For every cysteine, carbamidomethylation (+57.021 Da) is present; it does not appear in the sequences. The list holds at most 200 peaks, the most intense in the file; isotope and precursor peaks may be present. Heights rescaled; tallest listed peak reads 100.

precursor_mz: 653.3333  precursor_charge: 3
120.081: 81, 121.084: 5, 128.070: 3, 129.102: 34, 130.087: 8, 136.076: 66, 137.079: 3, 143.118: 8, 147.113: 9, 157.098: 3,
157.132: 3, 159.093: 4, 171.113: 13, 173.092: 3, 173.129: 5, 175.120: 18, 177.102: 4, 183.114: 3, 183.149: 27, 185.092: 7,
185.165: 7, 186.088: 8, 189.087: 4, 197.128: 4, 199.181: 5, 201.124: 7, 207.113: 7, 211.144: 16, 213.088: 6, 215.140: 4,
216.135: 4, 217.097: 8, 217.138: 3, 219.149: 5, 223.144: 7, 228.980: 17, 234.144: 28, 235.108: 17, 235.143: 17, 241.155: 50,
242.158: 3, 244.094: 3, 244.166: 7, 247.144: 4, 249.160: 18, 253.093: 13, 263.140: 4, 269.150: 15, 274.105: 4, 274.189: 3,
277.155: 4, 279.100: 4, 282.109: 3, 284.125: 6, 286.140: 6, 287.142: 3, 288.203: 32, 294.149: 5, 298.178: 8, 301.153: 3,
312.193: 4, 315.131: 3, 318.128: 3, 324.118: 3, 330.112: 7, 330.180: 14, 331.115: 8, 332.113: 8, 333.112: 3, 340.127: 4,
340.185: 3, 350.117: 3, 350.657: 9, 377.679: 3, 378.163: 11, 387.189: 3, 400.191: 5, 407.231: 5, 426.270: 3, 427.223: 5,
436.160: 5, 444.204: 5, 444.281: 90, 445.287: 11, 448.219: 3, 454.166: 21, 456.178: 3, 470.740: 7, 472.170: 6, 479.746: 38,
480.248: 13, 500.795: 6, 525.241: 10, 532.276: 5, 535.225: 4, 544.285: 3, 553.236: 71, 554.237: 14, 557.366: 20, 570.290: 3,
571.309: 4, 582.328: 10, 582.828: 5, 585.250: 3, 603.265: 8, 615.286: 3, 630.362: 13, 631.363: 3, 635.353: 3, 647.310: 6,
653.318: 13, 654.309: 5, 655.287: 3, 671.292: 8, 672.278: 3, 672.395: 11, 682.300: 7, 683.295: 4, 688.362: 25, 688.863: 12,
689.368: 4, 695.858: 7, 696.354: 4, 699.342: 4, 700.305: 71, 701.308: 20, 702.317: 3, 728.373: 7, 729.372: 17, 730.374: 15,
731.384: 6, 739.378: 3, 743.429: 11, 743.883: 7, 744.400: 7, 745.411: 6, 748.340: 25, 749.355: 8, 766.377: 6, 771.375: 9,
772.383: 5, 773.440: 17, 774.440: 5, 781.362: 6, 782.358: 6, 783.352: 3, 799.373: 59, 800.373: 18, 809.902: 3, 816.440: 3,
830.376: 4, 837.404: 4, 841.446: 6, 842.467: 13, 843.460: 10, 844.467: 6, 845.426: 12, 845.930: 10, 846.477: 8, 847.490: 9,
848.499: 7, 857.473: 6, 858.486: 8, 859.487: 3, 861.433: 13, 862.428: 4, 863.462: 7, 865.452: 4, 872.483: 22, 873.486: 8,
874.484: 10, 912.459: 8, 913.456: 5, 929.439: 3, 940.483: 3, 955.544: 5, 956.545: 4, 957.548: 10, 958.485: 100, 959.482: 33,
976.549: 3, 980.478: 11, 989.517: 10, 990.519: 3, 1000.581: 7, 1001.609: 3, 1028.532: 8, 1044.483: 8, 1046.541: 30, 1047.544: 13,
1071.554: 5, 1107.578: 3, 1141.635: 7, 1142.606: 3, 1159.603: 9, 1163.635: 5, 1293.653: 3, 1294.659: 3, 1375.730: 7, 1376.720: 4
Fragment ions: 147.113 (y1 +K), 234.144 (y2 +S), 444.281 (y4 +PI), 557.366 (y5 +I), 672.395 (y6 +D), 773.440 (y7 +T), 874.484 (y8 +T), 989.517 (y9 +D), 1046.541 (y10 +G), 253.093 (b2 +DH), 340.127 (b3 +S), 454.166 (b4 +N), 553.236 (b5 +V), 700.305 (b6 +F), 350.657 (b6^2+), 799.373 (b7 +V), 400.191 (b7^2+), 912.459 (b8 +I), 129.102 (y1-H2O), 130.087 (y1-NH3), 216.135 (y2-H2O), 426.270 (y4-H2O), 1028.532 (y10-H2O), 1142.606 (y11-NH3), 571.309 (y11-H2O^2+), 744.400 (y14-NH3^2+), 436.160 (b4-H2O), 535.225 (b5-H2O), 682.300 (b6-H2O), 781.362 (b7-H2O), 448.219 (b8-NH3^2+), 749.355 (b14-NH3^2+), 525.241 (a5), 771.375 (a7), 274.105 (GDT internal), 286.140 (IGD internal), 298.178 (PIS internal), 301.153 (SNV internal), 318.128 (DTT internal), 387.189 (IGDT internal), 120.081 (imm(F)), 121.084 (imm(F) isotope), 445.287 (y4 isotope), 554.237 (b5 isotope), 701.308 (b6 isotope), 702.317 (b6 2nd isotope), 772.383 (a7 isotope), 774.440 (y7 isotope), 800.373 (b7 isotope), 913.456 (b8 isotope), 990.519 (y9 isotope), 1047.544 (y10 isotope)
Candidate peptides:
- DHSNVFVIGDTTDIPISK 0.99
Elemental formula: C86H136N22O30 | Precursor mass error: -0.6 ppm | Share of listed intensity explained: 39% | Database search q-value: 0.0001 | Neutral mass: 1956.978 Da | Order not shown by the fragments: D1-H2, P15-I16
Likely also present: VYDVMEYLM[+15.9949]K, 2+, precursor 653.81. Ions: 263.140 (b2), 294.149 (y2), 378.163 (b3), 407.231 (y3), 699.342 (y5), 830.376 (y6)

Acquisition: Sample details: organism: Metallosphaera javensis; material: whole cells; treatment: none (host monoculture). Cleavage enzyme: trypsin. For these measurements the instrument was Orbitrap Exploris 480 and fragmentation was done by HCD.